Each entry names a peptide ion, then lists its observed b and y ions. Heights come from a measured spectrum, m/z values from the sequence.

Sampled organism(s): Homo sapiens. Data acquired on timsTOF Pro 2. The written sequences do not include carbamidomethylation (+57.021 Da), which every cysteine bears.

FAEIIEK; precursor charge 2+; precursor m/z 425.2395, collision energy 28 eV
703.366:22 (b6)
702.403:100 (y6)
631.366:32 (y5)
574.324:52 (b5)
502.324:26 (y4)
461.239:72 (b4)
389.239:42 (y3)
348.155:36 (b3)
276.155:25 (y2)
219.113:24 (b2)

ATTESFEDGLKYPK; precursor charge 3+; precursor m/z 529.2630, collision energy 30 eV
1183.599:32 (y10)
1096.567:33 (y9)
949.499:27 (y8)
820.456:36 (y7)
757.872:34 (y13(2+))
707.348:92 (y12(2+))
705.429:62 (y6)
656.825:82 (y11(2+))
648.408:100 (y5)
637.283:41 (b6)
592.303:54 (y10(2+))
548.787:83 (y9(2+))
535.324:49 (y4)
490.214:31 (b5)
410.732:22 (y7(2+))
407.229:97 (y3)
353.218:37 (y6(2+))
244.166:62 (y2)

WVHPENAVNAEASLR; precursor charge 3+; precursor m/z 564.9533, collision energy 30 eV
933.458:55 (b8)
834.389:65 (b7)
760.395:76 (y7)
646.352:74 (y6)
575.315:77 (y5)
559.773:94 (b10(2+))
446.272:77 (y4)
423.214:100 (b3)

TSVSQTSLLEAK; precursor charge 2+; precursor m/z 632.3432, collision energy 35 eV
1162.631:20 (y11)
1117.573:27 (b11)
1075.599:35 (y10)
976.531:51 (y9)
917.494:41 (b9)
889.499:27 (y8)
761.440:35 (y7)
691.326:42 (b7)
660.393:100 (y6)
604.294:30 (b6)
503.246:41 (b5)
460.277:68 (y4)
347.193:38 (y3)
288.155:61 (b3)

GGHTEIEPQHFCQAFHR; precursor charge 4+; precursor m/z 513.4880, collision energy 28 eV
965.441:62 (y7)
849.894:43 (y13(2+))
818.373:24 (y6)
724.326:34 (b7)
697.301:63 (b12(2+))
664.309:52 (y10(2+))
658.342:100 (y5)
617.286:63 (b11(2+))
595.283:27 (b6)
551.754:43 (y8(2+))
530.283:53 (y4)
459.246:32 (y3)
353.157:27 (b4)
252.109:41 (b3)